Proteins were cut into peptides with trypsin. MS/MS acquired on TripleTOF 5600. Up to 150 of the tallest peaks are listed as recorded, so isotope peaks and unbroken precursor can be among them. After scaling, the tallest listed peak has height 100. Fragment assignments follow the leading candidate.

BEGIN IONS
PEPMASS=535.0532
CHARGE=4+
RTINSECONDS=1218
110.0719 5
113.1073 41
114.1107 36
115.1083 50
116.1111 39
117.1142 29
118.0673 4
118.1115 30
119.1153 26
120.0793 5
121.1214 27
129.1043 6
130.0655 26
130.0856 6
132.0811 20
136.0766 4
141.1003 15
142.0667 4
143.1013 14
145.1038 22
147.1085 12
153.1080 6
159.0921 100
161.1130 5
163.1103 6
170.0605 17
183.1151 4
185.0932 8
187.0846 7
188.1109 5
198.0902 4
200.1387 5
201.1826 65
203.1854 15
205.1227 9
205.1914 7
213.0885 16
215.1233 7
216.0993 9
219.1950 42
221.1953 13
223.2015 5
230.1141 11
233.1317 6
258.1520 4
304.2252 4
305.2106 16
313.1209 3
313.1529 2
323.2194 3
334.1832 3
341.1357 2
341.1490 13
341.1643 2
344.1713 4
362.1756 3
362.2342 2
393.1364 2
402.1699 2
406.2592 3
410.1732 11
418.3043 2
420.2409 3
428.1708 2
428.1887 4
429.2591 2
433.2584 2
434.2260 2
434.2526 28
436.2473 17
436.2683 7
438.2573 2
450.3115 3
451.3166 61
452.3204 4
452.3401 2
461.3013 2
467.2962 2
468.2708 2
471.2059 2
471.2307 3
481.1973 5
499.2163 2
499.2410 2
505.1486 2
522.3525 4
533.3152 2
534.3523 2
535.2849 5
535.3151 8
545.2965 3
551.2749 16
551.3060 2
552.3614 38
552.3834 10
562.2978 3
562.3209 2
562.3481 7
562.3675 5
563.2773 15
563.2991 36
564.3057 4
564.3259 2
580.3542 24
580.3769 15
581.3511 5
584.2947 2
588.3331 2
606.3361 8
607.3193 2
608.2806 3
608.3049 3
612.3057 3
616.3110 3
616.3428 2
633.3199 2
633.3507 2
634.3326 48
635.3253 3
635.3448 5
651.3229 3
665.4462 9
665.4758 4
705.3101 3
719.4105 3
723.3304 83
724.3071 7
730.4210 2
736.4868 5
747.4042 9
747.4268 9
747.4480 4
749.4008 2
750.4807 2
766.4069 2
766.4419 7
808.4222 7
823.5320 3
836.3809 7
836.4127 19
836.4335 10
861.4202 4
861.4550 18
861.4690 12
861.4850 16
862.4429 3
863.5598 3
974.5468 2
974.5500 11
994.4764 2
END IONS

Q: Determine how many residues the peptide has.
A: 14 residues.

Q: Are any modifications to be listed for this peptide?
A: Yes, it carries an iTRAQ 8-plex tag on the N-terminus and an iTRAQ 8-plex tag on K14.

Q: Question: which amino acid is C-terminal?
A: K (lysine).

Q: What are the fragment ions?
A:
113.1073	reporter ion
114.1107	reporter ion
115.1083	reporter ion
116.1111	reporter ion
117.1142	reporter ion
118.1115	reporter ion
119.1153	reporter ion
121.1214	reporter ion
305.2106	tag ion
406.2592	a1
434.2526	b1
451.3166	y1
452.3204	y1 isotope
499.2163	int PDQSA
534.3523	y2-H2O
545.2965	b2-H2O
552.3614	y2
563.2991	b2
564.3057	b2 isotope
606.3361	a3
616.3110	b3-H2O
634.3326	b3
665.4462	y3
736.4868	y4
747.4268	b4
823.5320	y5
861.4550	b5
974.5500	b6

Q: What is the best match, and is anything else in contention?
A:
  (itraq8)-EEAINIPDQSAITK(itraq8) (confidence 99%)

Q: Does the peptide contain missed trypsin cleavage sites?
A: Count: 0.

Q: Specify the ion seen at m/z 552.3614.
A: m/z 552.3614 is due to y2, that is, the last 2 residues (TK), charge 1+.

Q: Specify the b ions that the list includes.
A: b1, b2, b3, b4, b5 and b6.